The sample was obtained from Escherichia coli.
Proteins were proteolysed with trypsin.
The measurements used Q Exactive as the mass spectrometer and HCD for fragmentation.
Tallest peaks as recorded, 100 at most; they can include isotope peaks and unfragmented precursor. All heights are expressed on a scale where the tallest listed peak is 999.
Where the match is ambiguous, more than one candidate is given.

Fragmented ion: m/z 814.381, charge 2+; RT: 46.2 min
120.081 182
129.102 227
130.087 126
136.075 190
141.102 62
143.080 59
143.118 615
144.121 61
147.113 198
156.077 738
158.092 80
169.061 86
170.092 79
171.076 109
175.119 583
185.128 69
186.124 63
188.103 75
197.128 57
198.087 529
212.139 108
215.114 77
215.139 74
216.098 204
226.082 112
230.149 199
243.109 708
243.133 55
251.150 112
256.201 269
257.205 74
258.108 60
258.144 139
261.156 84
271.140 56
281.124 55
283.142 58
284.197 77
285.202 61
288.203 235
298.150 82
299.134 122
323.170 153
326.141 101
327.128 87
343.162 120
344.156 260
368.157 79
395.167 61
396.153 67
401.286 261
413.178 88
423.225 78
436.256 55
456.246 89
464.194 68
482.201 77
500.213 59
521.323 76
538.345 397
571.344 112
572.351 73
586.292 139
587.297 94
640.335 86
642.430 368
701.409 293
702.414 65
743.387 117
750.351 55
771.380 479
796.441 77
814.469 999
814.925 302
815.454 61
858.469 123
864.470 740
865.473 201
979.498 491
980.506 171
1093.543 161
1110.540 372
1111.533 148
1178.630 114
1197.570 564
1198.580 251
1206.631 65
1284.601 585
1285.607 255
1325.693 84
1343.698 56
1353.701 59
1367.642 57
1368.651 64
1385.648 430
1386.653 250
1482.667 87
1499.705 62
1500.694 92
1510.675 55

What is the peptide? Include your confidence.
[Carbamidomethyl]-ANTSSMDYYHLLR
Confidence: 85%
Other candidates: another sequence or form 15%

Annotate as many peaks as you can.
  175.119 y1
  288.203 y2
  401.286 y3
  538.345 y4
  701.409 y5
  864.470 y6
  979.498 y7
  1110.540 y8
  1197.570 y9
  1284.601 y10
  1385.648 y11
  1499.705 y12
  750.351 y12++
  243.109 b2
  344.156 b3
  158.092 y1-NH3
  521.323 y4-NH3
  1367.642 y11-H2O
  1482.667 y12-NH3
  226.082 b2-NH3
  327.128 b3-NH3
  413.178 b4-H2O
  500.213 b5-H2O
  215.114 a2
  188.103 internal-NT-CO
  198.087 internal-NT-H2O
  216.098 internal-NT
  251.150 internal-HL
  464.194 internal-YYH
  136.075 imm. Y
  702.414 y5 M+1
  865.473 y6 M+1
  980.506 y7 M+1
  1198.580 y9 M+1
  1285.607 y10 M+1
  1368.651 y11-H2O M+1
  1386.653 y11 M+1